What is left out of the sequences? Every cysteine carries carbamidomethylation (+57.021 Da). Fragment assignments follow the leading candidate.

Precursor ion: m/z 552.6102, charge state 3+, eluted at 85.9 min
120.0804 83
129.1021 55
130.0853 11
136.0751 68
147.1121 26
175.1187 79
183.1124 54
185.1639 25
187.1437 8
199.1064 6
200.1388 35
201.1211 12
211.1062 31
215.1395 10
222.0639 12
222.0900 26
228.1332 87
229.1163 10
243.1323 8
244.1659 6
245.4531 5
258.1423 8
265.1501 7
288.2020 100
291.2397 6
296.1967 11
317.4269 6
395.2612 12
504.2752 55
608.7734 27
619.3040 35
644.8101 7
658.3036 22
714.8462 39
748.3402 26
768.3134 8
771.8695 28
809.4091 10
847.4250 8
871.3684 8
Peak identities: 120.0804 imm(F), 175.1187 y1, 200.1388 a2, 201.1211 int. VE-CO, 211.1062 b2-NH3, 215.1395 int. EL-CO, 228.1332 b2, 229.1163 int. VE, 243.1323 int. EL, 288.2020 y2, 504.2752 y4, 608.7734 y10++, 619.3040 y5, 658.3036 y11++, 714.8462 y12++, 748.3402 y6, 771.8695 y13++, 809.4091 b7, 847.4250 y7
Best candidate: LNLVEAFVEDSELR plus a sodium ion in place of a proton (+21.982 Da), site not determined (0.90)

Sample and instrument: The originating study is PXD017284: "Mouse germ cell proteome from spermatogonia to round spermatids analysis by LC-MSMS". Sample species: Mus musculus. Lysis in urea/thiourea/SDS buffer, DTT reduction, IAM alkylation, trypsin digestion; high-pH reversed-phase fractionation into five fractions; Ultimate 3000 nanoLC with Q Exactive HF data-dependent MS/MS. The digesting enzyme was trypsin. Spectra were acquired by HCD fragmentation; the instrument was Q Exactive HF.